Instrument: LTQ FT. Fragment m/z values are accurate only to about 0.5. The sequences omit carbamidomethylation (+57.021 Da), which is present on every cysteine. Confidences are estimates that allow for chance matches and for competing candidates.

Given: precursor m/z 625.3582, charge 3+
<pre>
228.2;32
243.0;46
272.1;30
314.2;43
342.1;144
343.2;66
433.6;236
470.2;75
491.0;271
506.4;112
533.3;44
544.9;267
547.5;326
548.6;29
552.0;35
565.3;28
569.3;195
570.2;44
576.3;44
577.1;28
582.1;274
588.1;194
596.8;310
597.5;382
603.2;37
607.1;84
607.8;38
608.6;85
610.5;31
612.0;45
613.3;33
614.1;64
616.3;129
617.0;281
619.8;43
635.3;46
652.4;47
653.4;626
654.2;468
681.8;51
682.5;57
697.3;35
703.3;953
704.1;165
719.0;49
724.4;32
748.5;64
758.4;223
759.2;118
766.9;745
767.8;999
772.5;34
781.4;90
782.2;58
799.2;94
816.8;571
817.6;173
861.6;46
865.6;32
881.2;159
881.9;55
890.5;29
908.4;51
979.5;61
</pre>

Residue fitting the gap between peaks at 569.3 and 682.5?
Between the peaks lies a gap of 113.2, matching leucine or isoleucine (L/I), for which the residue mass is 113.1.

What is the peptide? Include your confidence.
P(ox)EVQVLVLDGRGHLLGR, near certain

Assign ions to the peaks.
703.3 = y13^2+ | 766.9 = y14^2+ | 653.4 = y12^2+ | 816.8 = y15^2+ | 547.5 = y10^2+ | 596.8 = y11^2+ | 491.0 = y9^2+ | 544.9 = y15^3+ | 433.6 = y8^2+ | 569.3 = b5 | 588.1 = y11-H2O^2+ or y16^3+ | 881.2 = y16^2+ | 342.1 = b3 | 781.4 = b7 | 470.2 = b4 | 782.2 = b7 M+1 | 682.5 = b6 | 652.4 = y6 | 243.0 = b2 | 612.0 = b11^2+ | 570.2 = b5 M+1 | 314.2 = a3 | 865.6 = y8

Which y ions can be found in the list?
y6, y8, y9, y10, y11, y12, y13, y14, y15 and y16.